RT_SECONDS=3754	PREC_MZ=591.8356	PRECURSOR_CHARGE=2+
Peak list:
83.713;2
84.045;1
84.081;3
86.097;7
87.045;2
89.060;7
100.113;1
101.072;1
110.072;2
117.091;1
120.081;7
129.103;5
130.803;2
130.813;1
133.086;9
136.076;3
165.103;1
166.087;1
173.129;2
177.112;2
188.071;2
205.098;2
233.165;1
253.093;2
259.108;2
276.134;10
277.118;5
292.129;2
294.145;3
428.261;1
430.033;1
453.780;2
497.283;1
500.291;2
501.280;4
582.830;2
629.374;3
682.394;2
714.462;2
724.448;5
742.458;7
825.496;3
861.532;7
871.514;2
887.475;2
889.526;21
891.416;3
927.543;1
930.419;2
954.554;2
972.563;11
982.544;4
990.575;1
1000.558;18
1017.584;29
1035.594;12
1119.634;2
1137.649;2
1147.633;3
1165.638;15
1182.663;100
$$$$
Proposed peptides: {"RTKDKLFQF": 0.99}
Elemental formula: C55H87N15O14
Precursor error: +0.8 ppm
Explained intensity: 67%
Cleavages seen: 5 of 8
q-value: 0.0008
Source protein: Transcriptional and immune response regulator (TCIM, Q9NR00)
Neutral mass: 1181.657 Da
Peak assignments: 166.087 is y1, 294.145 is y2, 682.394 is y5, 501.280 is b4, 629.374 is b5, 742.458 is b6, 889.526 is b7, 1017.584 is b8, 276.134 is y2-H2O, 277.118 is y2-NH3, 724.448 is b6-H2O, 871.514 is b7-H2O, 1000.558 is b8-NH3, 500.291 is b8-H2O²⁺, 714.462 is a6, 861.532 is a7, 582.830 is parent-H2O²⁺, 1182.663 is parent, 84.045 is immonium Q-NH3, 84.081 is immonium K-NH3, 86.097 is immonium L/I, 101.072 is immonium Q, 120.081 is immonium F

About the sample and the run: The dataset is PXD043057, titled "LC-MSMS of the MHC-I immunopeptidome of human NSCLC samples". Origin (species): Homo sapiens. Sample conditions: material: lung tumor tissue; clinical group: non-small cell lung carcinoma; extract: MHC class I immunoprecipitation (W6/32), eluted peptides. The peptides under study were measured in the absence of a protease digestion step. For these measurements the instrument was orbitrap.